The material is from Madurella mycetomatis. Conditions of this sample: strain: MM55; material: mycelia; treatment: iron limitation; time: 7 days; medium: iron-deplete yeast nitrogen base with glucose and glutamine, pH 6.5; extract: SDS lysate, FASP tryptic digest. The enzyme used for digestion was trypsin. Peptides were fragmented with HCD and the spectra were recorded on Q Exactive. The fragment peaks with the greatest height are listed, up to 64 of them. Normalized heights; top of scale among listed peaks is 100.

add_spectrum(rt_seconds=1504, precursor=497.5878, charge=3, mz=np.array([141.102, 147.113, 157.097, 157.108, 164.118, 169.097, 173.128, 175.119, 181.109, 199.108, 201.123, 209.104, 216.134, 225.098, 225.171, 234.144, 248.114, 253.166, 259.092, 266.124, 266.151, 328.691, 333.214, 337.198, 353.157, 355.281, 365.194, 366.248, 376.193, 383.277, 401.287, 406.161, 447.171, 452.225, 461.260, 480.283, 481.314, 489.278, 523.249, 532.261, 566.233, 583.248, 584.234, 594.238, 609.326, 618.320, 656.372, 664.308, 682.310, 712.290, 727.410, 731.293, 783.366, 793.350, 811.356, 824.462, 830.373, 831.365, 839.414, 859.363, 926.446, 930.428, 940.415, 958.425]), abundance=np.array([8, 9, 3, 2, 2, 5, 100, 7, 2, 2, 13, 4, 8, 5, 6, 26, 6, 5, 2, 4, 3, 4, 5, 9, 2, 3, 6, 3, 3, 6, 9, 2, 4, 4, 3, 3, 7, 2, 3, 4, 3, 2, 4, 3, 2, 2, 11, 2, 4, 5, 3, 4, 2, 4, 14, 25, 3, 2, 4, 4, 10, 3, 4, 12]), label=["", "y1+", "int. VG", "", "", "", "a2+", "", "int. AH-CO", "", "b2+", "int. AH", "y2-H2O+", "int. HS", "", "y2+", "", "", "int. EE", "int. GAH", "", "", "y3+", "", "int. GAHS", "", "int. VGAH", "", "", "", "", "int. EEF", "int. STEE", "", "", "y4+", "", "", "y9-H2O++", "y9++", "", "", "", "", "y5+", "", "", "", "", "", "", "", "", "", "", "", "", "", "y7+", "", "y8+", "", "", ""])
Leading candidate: SIVGAHSTEEFVSK (prob. 99%)
Mods: none
Calculated monoisotopic mass: 1489.7413 Da
Explained intensity: 51%
Backbone bonds with an ion: 9 of 13
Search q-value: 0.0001
Organism: Madurella mycetomatis
Precursor neutral mass: 1489.742 Da